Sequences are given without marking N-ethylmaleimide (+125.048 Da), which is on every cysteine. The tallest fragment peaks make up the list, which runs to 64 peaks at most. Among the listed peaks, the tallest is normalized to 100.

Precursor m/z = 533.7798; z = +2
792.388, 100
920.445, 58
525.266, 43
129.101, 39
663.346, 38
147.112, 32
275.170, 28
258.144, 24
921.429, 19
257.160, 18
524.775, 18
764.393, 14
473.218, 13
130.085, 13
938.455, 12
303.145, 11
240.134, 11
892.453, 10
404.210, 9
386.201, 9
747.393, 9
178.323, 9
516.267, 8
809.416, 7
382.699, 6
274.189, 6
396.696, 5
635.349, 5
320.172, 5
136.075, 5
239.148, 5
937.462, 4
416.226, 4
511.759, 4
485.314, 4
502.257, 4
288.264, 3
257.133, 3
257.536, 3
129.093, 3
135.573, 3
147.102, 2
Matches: {"YRLTEEQK": "90%"}
PTMs: none
Formula: C46H75N13O16
Monoisotopic mass: 1065.5455 Da
Error: -0.4 ppm
Bonds covered: 4 of 7
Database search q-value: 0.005
Fragment ions: 129.101 -> y(1)-H2O, 130.085 -> y(1)-NH3, 136.075 -> imm. Y, 147.112 -> y(1), 257.160 -> y(2)-H2O, 258.144 -> y(2)-NH3, 275.170 -> y(2), 303.145 -> b(2)-NH3, 320.172 -> b(2), 386.201 -> y(3)-H2O, 396.696 -> b(6)^2, 404.210 -> y(3), 416.226 -> b(3)-NH3, 524.775 -> parent-H2O^2, 525.266 -> parent-NH3^2, 635.349 -> a(5), 663.346 -> b(5), 747.393 -> y(6), 764.393 -> a(6), 792.388 -> b(6), 892.453 -> a(7), 920.445 -> b(7)

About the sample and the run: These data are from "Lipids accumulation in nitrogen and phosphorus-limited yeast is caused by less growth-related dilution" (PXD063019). Organisms in this study: Yarrowia lipolytica and Rhodotorula toruloides. The sample: strain: IFO0880; material: cells; method: label-free data-dependent acquisition, Orbitrap Fusion Lumos. Enzyme: trypsin. Fragmentation = HCD.